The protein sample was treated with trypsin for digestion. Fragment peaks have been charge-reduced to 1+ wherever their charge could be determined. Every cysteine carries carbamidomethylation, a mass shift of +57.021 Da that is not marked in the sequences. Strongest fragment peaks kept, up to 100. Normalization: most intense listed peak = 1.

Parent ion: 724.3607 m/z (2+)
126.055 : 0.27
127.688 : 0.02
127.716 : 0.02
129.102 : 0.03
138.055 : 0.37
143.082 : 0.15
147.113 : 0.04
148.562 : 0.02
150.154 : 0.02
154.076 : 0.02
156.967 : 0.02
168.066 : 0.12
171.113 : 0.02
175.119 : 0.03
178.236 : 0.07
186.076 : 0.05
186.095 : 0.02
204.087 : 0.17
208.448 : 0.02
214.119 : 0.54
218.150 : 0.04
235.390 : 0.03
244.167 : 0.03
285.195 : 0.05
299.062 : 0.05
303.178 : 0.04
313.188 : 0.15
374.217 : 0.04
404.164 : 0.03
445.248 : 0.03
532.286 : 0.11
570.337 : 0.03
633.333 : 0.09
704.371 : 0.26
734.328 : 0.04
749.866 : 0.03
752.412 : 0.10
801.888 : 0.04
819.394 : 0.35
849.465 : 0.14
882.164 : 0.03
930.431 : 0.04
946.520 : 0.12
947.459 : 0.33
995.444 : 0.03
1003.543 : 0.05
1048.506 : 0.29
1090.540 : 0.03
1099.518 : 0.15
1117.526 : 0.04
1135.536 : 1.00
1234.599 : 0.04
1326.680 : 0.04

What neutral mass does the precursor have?
(m/z − 1.00728) × 2 = 1446.707 Da.

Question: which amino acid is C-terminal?
R, arginine.

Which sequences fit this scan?
  (carb)-VAVSTQDATSAAGAR	0.85

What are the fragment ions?
143.082 -> b1, 171.113 -> int AV, 175.119 -> y1, 214.119 -> b2, 285.195 -> a3, 303.178 -> y3, 313.188 -> b3, 374.217 -> y4, 445.248 -> y5, 532.286 -> y6, 633.333 -> y7, 704.371 -> y8, 819.394 -> y9, 930.431 -> y10-NH3, 947.459 -> y10, 1048.506 -> y11, 1117.526 -> y12-H2O, 1135.536 -> y12, 1234.599 -> y13